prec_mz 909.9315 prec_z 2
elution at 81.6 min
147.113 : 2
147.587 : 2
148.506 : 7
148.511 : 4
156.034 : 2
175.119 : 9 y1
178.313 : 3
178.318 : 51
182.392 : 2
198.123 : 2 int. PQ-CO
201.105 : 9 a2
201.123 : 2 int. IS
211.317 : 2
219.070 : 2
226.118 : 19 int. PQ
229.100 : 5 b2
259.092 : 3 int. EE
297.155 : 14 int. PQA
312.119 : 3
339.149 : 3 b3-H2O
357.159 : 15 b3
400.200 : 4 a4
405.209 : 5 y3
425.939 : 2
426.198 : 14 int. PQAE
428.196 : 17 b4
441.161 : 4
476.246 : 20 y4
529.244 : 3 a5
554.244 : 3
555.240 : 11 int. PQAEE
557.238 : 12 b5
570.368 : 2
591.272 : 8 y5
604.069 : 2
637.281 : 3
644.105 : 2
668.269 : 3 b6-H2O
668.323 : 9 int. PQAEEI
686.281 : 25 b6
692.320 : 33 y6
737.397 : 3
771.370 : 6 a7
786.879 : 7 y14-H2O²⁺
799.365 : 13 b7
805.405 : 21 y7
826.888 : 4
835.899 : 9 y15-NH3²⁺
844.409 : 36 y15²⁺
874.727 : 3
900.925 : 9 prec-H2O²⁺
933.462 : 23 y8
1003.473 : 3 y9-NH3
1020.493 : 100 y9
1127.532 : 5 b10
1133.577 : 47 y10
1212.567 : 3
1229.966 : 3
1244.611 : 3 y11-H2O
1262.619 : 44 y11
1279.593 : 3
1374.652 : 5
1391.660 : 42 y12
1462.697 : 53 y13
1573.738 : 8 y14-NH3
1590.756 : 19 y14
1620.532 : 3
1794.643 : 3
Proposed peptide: MPQAEEISQITDATER
Match probability: 0.99
PTMs: none
Backbone bonds with an ion: 14 of 15
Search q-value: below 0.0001
Observed mass: 1817.848 Da
Stretches of unproven order: T14-E15

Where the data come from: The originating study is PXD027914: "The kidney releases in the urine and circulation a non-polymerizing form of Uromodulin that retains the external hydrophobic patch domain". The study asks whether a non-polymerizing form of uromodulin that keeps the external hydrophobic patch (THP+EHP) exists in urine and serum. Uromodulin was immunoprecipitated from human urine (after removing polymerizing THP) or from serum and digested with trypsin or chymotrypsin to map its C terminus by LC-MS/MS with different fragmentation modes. Sample details: organism: Homo sapiens; method: Orbitrap Fusion Lumos, trypsin digest, EThcD. The protease here was trypsin. Precursors were fragmented using HCD.